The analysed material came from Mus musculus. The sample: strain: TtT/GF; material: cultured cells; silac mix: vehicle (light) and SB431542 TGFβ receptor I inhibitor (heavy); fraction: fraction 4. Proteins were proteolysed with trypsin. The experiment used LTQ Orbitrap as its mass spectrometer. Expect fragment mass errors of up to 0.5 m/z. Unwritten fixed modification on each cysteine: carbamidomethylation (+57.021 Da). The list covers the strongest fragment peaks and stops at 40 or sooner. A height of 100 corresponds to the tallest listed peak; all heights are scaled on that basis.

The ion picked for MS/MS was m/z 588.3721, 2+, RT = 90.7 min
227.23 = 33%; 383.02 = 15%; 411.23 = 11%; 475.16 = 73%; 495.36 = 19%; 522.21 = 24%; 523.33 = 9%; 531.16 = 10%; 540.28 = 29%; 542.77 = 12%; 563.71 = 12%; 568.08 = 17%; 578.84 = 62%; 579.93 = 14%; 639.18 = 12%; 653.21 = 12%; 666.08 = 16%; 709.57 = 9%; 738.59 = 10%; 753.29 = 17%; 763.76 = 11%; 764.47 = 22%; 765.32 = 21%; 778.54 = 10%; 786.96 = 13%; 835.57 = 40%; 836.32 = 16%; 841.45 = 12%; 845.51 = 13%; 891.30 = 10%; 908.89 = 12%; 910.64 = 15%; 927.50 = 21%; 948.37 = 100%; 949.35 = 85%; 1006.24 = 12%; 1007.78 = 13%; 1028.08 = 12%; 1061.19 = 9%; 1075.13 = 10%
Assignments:
mz,ion
836.32,y7+
475.16,y8++ +L
227.23,b2+ +IL
411.23,b4+ +LA
540.28,b5+ +E
653.21,b6+ +L
910.64,b8+ +EQ
522.21,b5-H2O+
764.47,b7-H2O+
Possible peptides:
  ILLAELEQLK(+6): high
Modifications: a heavy SILAC label on K10 | Molecular formula: C48[13C]6H96N12O16 | Matched intensity: 27% | Backbone bonds with an ion: 6 of 9 | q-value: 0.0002 | Protein match: Vimentin (Vim, P20152) | Residues: 130-139 | Organism: Mus musculus | Neutral mass: 1174.730 Da